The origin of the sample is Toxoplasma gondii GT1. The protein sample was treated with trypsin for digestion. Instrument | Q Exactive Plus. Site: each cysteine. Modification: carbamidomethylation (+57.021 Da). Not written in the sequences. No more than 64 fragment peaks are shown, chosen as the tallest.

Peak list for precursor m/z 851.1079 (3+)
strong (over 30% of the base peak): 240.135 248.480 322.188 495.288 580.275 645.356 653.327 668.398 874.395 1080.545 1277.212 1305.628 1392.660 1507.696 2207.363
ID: VASLAALTAFVDSPQTSQALEEFR
Reliability: probable
Modified residues: none | Formula: C113H179N29O38 | Precursor error: +2.1 ppm | Share of listed intensity explained: 71% | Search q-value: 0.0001 | Source protein: Proteasome non-ATPase 26S subunit (TGGT1_306910, S7USY0) | Location: 16-39 | Measured neutral mass: 2550.302 Da | Residues the ladder does not order: V1-V11, P14-Q15, T16-L20, F23-R24
Assigned peaks:
| m/z | ion |
|---|---|
| 240.135 | b3-18 |
| 322.188 | y2 |
| 495.288 | b6-18 |
| 580.275 | y4 |
| 653.327 | y11^2 |
| 1080.545 | y9 |
| 1305.628 | y11 |
| 1392.660 | y12 |
| 1507.696 | y13 |